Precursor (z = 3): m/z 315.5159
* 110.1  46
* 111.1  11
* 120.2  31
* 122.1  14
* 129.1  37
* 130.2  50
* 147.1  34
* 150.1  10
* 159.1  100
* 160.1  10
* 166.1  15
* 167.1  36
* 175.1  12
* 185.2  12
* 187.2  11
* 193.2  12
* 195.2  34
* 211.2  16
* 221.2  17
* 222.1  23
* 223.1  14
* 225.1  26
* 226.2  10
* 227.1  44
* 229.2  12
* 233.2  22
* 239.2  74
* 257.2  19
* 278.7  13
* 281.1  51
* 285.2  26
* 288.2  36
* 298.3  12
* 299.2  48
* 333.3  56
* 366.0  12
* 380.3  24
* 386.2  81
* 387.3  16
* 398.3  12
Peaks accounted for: immonium H 110.1, immonium F 120.2, y1-H2O 129.1, y1 147.1, immonium W 159.1, a2 187.2, y2 333.3, y5^2+ 366.0
Peptide call: LTHFIWK
Estimated confidence: moderate, 70%
Neutral mass: 943.526 Da

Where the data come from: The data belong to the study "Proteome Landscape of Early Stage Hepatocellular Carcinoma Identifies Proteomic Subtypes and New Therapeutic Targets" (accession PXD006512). Sample organism: Homo sapiens. Digestion of the proteins employed trypsin. Recorded with HCD fragmentation (instrument: Orbitrap Fusion). The fragment scans are low resolution (about ±0.5 m/z).